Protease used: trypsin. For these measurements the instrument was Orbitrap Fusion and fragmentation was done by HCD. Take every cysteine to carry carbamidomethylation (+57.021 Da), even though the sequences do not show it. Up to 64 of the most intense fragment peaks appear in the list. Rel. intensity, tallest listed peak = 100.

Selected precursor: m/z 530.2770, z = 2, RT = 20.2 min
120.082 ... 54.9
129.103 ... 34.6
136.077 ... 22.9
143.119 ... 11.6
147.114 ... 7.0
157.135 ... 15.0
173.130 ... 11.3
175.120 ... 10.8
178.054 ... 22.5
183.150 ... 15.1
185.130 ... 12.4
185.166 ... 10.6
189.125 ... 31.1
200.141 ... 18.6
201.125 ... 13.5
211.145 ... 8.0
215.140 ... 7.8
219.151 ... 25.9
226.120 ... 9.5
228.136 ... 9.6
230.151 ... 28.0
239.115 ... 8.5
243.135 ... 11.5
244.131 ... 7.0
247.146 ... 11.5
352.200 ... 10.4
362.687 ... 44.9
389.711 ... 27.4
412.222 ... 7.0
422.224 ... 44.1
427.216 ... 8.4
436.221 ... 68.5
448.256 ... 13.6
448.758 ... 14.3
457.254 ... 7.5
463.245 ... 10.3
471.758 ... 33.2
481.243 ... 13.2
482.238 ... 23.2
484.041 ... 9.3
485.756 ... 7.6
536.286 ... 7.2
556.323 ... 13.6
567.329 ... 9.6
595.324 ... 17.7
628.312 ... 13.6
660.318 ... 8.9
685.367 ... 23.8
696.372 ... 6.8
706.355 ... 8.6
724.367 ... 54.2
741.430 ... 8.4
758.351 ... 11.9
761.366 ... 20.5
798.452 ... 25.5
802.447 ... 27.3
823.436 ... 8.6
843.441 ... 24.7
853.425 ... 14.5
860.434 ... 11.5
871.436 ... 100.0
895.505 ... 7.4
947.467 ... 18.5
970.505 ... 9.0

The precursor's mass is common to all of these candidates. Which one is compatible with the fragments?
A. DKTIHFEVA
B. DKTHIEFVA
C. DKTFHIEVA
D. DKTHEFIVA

B, peptide DKTHIEFVA. b and y ions matched: 7 for A, 10 for B, 6 for C and 8 for D.

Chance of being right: 0.99
Ion assignments: b7 at 871.44, b7^2 at 436.22, imm F at 120.08, b6 at 724.37, b6^2 at 362.69, y2 at 189.13, a7 at 843.44, b4 at 482.24, b5 at 595.32, b7-H2O at 853.43, internal THIE at 481.24, internal THI at 352.20, a5 at 567.33, b2-H2O at 226.12, b8 at 970.51, b6-H2O at 706.36, b7-H2O^2 at 427.22, b8^2 at 485.76, b2 at 244.13, a6 at 696.37